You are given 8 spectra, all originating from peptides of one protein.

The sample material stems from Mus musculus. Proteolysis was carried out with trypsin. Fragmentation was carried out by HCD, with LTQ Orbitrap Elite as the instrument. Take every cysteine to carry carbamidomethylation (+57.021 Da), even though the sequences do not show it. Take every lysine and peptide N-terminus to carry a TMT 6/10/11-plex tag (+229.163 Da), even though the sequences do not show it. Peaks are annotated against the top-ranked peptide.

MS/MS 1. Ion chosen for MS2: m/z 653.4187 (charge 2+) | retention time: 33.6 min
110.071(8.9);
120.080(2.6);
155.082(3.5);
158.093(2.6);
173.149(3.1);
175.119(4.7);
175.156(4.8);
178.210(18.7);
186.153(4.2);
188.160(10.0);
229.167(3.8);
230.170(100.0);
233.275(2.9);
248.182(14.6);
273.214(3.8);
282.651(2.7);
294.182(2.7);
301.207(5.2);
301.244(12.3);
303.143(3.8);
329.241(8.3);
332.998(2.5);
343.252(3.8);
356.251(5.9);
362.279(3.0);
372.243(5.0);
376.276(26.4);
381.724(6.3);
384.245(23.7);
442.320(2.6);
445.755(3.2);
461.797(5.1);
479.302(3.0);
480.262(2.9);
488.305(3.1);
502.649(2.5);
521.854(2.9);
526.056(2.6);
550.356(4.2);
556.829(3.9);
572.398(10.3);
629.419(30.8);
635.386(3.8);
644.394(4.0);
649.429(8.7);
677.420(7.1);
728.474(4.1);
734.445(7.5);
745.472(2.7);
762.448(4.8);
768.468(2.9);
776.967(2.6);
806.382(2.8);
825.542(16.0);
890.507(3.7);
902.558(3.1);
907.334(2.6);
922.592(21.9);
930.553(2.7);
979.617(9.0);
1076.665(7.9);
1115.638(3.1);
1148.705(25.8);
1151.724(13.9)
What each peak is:
230.170,tag ion
294.182,internal-PPV
356.251,a2
376.276,y1
384.245,b2
461.797,y7^2
572.398,y3
629.419,y4
649.429,a5
677.420,b5
734.445,b6
825.542,y6
922.592,y7
930.553,b8
979.617,y8
Candidate: PGPPVGPVK
Assignment confidence: very high

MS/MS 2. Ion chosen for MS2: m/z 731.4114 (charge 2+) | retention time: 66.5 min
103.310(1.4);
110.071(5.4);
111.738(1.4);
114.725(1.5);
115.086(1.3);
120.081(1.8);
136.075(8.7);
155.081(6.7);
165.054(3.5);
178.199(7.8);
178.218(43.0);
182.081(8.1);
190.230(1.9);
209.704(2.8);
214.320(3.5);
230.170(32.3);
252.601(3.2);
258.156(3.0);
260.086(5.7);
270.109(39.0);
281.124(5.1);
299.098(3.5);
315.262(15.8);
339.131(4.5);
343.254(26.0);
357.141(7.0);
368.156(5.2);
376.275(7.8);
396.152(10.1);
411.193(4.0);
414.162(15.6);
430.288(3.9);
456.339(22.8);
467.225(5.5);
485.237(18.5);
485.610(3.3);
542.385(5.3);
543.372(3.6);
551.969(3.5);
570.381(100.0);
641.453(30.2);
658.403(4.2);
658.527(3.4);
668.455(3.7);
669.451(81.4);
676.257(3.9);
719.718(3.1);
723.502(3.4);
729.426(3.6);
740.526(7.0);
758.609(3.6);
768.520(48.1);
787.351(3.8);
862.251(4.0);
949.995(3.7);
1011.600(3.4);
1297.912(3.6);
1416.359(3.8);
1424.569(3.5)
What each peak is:
136.075,Imm-Y
155.081,internal-PG
182.081,y1
230.170,tag ion
260.086,internal-GDS
270.109,internal-PGD
315.262,a1
343.254,b1
357.141,internal-PGDS
414.162,internal-PGDSG
456.339,b2
542.385,a3
570.381,b3
641.453,a4
669.451,b4
740.526,a5
768.520,b5
Candidate: IINVVPGDSGVY
Assignment confidence: very high

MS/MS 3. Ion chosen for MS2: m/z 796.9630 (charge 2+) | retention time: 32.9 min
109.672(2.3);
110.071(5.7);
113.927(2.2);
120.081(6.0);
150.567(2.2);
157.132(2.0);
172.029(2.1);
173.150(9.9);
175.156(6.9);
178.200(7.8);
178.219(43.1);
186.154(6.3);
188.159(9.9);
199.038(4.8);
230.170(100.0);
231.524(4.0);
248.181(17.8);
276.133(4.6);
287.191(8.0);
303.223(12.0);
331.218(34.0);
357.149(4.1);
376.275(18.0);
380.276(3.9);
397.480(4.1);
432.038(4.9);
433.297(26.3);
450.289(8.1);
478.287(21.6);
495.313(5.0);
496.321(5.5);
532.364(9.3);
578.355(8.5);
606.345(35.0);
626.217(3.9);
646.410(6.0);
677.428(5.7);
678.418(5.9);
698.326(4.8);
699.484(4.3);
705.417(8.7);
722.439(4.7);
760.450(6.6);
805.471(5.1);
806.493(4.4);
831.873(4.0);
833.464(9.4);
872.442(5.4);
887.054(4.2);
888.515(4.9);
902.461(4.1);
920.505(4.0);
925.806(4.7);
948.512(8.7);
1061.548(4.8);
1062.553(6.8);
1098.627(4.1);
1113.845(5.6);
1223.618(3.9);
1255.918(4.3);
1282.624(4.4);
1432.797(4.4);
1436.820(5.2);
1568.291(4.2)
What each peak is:
120.081,Imm-F
230.170,tag ion
303.223,a1
331.218,b1
357.149,internal-QNN
376.275,y1
433.297,y2
450.289,a2
478.287,b2
532.364,y3
578.355,a3
606.345,b3
646.410,y4
705.417,b4
760.450,y5
805.471,a5
833.464,b5
888.515,y6
1061.548,b7
Candidate: TFQVQNNVGK
Assignment confidence: very high

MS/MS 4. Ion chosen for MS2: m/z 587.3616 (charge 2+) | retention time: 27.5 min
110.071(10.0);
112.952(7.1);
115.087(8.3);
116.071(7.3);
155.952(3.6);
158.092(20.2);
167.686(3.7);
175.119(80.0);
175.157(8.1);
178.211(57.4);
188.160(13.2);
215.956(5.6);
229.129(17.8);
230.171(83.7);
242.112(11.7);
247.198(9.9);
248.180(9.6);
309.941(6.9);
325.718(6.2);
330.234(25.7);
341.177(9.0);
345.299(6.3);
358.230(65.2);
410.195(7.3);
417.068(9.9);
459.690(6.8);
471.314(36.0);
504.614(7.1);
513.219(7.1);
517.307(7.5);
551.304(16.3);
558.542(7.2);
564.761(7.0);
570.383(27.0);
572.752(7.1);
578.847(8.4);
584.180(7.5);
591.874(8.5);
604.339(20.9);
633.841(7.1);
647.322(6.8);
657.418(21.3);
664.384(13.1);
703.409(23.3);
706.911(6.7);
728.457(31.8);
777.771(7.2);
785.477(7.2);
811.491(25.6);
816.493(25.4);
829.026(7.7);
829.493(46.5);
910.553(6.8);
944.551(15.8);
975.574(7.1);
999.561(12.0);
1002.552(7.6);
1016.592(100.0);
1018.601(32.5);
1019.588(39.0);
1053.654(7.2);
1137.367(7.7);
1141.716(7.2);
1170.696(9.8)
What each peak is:
158.092,y1-NH3
175.119,y1
229.129,y2-NH3
230.171,tag ion
330.234,a1
358.230,b1
471.314,b2
517.307,y5
570.383,b3
578.847,precursor-NH3^2
604.339,y6
657.418,b4
703.409,y7
728.457,b5
811.491,b6-H2O
816.493,y8
829.493,b6
910.553,b7-H2O
Candidate: QIVSATVAR
Assignment confidence: very high

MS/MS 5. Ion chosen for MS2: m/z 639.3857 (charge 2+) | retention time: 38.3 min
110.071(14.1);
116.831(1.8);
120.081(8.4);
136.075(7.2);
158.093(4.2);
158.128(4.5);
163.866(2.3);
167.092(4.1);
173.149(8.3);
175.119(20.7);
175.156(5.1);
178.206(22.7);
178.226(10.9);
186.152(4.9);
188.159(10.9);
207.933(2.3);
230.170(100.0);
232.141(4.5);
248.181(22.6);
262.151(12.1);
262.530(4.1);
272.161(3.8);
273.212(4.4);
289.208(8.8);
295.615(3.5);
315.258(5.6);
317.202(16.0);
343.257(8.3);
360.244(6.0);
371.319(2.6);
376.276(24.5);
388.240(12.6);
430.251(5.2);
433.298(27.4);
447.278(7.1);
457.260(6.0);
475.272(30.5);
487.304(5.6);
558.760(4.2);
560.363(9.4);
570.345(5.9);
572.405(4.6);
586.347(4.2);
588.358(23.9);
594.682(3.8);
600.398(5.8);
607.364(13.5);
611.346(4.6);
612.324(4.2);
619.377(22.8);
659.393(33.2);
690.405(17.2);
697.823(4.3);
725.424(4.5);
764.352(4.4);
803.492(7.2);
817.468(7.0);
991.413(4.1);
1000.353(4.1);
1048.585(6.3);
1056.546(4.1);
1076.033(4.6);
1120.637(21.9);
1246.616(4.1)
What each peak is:
230.170,tag ion
272.161,internal-ASL
289.208,a1
317.202,b1
360.244,a2
376.276,y1
388.240,b2
433.298,y2
447.278,a3
457.260,b3-H2O
475.272,b3
560.363,a4
570.345,b4-H2O
588.358,b4
619.377,y3
659.393,b5
803.492,y5
Candidate: SASLAWGK
Assignment confidence: very high

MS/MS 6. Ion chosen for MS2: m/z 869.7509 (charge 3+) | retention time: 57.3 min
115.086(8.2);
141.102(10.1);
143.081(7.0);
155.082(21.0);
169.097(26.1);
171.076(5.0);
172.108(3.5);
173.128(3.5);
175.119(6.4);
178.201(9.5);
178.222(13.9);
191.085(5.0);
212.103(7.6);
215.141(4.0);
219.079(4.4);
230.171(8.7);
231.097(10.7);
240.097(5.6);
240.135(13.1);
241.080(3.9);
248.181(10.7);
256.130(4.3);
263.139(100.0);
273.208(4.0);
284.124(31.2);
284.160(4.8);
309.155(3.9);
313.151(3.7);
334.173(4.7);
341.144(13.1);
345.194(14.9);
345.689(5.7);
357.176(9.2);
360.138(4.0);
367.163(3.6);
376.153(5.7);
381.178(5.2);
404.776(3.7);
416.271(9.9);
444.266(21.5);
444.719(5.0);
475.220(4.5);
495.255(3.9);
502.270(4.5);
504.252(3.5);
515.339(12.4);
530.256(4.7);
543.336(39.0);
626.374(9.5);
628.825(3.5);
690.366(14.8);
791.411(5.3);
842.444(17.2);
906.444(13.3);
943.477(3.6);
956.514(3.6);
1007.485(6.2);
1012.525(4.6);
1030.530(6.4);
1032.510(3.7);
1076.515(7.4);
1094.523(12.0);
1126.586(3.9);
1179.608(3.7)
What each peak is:
115.086,internal-AA-CO
141.102,internal-PA-CO
143.081,internal-AA
155.082,internal-GP
169.097,internal-PA
212.103,internal-GPG
215.141,internal-IT
230.171,tag ion
231.097,internal-TE
240.135,internal-PAA
263.139,y2
284.124,internal-PGE
334.173,y3
341.144,internal-GPGE
345.194,b1
360.138,internal-TEE
381.178,internal-PGEP
416.271,a2
444.266,b2
502.270,y5
515.339,a3
543.336,b3
626.374,b4-CH4SO
690.366,b4
791.411,b5
842.444,b6-CH4SO
906.444,b6
1007.485,b7
1030.530,b8-CH4SO
1076.515,b8-H2O
1094.523,b8
Candidate: DVVM(ox)TDTSITEEQAGPGEPAAPF
Assignment confidence: very high

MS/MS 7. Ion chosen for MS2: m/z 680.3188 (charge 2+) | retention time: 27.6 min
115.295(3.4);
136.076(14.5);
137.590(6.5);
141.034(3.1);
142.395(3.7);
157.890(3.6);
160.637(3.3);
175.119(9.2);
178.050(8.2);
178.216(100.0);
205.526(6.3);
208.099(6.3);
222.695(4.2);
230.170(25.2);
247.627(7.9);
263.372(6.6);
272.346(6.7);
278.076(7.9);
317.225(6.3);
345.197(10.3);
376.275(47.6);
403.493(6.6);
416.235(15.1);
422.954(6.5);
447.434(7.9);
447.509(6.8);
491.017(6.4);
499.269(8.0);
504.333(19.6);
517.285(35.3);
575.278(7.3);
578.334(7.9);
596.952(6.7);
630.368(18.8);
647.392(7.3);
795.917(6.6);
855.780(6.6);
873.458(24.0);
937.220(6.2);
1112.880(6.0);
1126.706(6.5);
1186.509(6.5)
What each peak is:
136.076,Imm-Y
230.170,tag ion
345.197,b1
416.235,b2
499.269,b3-H2O
517.285,b3
630.368,b4
873.458,b6
Candidate: DATLQDM(ox)GTY
Assignment confidence: very high

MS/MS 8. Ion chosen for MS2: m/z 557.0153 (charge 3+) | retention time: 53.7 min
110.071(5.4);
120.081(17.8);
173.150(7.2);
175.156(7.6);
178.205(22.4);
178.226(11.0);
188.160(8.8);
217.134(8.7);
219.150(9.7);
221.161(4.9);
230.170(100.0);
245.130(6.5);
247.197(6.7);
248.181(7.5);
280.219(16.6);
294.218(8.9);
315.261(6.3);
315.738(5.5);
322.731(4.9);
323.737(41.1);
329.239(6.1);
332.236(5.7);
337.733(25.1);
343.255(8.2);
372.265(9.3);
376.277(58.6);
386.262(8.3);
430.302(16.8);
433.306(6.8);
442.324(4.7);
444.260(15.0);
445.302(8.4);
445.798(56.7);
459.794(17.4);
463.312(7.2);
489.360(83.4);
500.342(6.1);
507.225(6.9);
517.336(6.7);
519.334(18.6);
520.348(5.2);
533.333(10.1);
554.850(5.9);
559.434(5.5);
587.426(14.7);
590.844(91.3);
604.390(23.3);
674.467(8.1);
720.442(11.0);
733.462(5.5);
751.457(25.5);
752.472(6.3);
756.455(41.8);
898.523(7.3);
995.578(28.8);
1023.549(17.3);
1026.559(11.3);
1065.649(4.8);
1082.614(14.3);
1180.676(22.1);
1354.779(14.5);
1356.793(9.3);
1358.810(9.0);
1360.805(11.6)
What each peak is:
120.081,Imm-F
217.134,internal-PF-CO
230.170,tag ion
245.130,internal-PF
294.218,b1^2
337.733,b2^2
376.277,y1
386.262,b3^2
459.794,b4^2
489.360,y2
507.225,internal-PFFD
533.333,b5^2
559.434,a1
587.426,b1
590.844,b6^2
604.390,y3
674.467,b2
751.457,y4
898.523,y5
995.578,y6
1065.649,b5
1082.614,y7
1180.676,b6
Candidate: KSPFFDIK
Assignment confidence: very high

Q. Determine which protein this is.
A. Titin (Ttn, A2ASS6).